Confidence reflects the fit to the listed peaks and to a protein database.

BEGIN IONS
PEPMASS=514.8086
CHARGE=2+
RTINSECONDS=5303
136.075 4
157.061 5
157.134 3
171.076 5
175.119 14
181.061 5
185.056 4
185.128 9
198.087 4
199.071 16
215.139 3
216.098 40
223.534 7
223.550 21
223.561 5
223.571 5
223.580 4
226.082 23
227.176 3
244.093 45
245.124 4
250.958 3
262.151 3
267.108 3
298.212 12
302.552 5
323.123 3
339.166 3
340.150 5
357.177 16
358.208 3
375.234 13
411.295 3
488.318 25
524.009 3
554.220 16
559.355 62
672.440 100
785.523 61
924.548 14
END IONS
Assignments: 175.119 [y1]; 262.151 [y2]; 375.234 [y3]; 488.318 [y4]; 559.355 [y5]; 672.440 [y6]; 785.523 [y7]; 244.093 [b2]; 357.177 [b3]; 245.124 [y2-NH3]; 358.208 [y3-NH3]; 226.082 [b2-H2O]; 339.166 [b3-H2O]; 340.150 [b3-NH3]; 216.098 [a2]; 157.134 [LA-CO internal]; 185.128 [LA internal]; 227.176 [IL internal]; 298.212 [ILA internal]; 411.295 [ILAL internal]
Assignment: NEILALLSR, 0.65 / NEIIALLSR, 0.30
The I/L forms fit the peaks equally well.
Neutral mass: 1027.603 Da

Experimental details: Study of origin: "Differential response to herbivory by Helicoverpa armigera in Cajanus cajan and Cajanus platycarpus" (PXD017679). Sample origin: Cajanus cajan. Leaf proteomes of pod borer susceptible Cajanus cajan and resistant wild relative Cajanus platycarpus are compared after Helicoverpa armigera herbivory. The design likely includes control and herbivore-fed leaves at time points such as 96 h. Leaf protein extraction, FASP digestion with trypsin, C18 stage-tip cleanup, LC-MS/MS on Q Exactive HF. Experimental condition: material: leaf. Digested with trypsin. Analysis was carried out on Q Exactive HF.